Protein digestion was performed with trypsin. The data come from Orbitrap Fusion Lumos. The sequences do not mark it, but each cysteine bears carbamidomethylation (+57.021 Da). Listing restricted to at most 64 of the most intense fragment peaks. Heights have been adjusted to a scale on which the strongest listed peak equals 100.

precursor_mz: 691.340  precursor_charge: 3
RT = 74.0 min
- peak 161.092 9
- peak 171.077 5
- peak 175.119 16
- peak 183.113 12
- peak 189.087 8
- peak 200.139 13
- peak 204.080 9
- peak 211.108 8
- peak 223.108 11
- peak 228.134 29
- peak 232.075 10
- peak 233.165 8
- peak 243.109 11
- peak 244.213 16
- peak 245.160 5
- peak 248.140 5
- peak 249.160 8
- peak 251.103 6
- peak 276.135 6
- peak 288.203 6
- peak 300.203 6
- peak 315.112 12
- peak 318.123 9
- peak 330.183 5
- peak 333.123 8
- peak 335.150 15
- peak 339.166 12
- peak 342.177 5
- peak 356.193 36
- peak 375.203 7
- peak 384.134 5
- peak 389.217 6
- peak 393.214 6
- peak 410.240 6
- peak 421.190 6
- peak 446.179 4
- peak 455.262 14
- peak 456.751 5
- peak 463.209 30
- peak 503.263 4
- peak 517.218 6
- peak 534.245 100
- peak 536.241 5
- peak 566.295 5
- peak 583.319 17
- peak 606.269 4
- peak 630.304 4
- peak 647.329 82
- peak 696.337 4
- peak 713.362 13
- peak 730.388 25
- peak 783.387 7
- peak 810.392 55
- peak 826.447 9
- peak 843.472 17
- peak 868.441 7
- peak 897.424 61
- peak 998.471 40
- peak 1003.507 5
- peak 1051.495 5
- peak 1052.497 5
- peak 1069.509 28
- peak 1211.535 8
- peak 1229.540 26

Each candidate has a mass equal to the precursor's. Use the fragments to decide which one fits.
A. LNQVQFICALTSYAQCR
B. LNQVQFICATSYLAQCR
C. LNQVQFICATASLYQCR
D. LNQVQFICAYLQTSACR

LNQVQFICATSYLAQCR, labeled B.

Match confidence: secure
Fragment matches: y1 (175.119); y2 (335.150); y3 (463.209); y4 (534.245); y5 (647.329); y6 (810.392); y7 (897.424); y8 (998.471); y9 (1069.509); y10 (1229.540); b2 (228.134); b3 (356.193); b4 (455.262); b5 (583.319); b6 (730.388); b7 (843.472); b8 (1003.507); y2-NH3 (318.123); y3-NH3 (446.179); y4-NH3 (517.218); y5-NH3 (630.304); y9-H2O (1051.495); y10-H2O (1211.535); y10-H2O++ (606.269); b2-NH3 (211.108); b3-NH3 (339.166); b5-NH3 (566.295); b6-NH3 (713.362); b7-NH3 (826.447); a2 (200.139); internal TS-CO (161.092); internal TS-H2O (171.077); internal TS (189.087); internal CA-CO (204.080); internal SY-CO (223.108); internal CA (232.075); internal NQ (243.109); internal QF-CO (248.140); internal SY (251.103); internal QF (276.135); internal CAT-H2O (315.112); internal CAT (333.123); internal NQV (342.177); internal VQF (375.203); internal QFI (389.217); internal FIC (421.190); internal QVQF (503.263); y9-H2O isotope (1052.497)